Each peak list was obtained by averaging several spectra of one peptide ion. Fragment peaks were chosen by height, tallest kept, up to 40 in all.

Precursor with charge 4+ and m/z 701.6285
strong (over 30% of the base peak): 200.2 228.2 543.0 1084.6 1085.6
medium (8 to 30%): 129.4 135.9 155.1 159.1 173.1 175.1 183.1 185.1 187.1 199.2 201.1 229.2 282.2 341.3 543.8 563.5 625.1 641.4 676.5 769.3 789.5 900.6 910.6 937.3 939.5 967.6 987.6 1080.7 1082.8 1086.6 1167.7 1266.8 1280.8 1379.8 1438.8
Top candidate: NIIVSIYQPSHLAGLIPSMQSHIER
Confidence in the match: 99%
Next best: nothing close
Modifications: none
Theoretical neutral mass: 2802.4851 Da
Share of listed intensity explained: 64%
Order not shown by the fragments: N1-I2, V4-I6, Y7-Q8, P9-L12, A13-I16, S21-E24
Explained peaks: 1084.6 y9+ | 200.2 a2+ | 543.0 y9++ | 1085.6 y9+ iso1 | 228.2 b2+ | 341.3 b3+ | 135.9 imm. Y | 937.3 y17++ | 641.4 y5+ | 900.6 y7+ | 175.1 y1+ | 769.3 y6+ | 987.6 y8+ | 1082.8 y19++ | 625.1 y17+++ | 1438.8 y13+

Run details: The sample was taken from Zea mays. Fragmented using HCD. Fragments were measured at unit resolution, so match them within 0.5 m/z.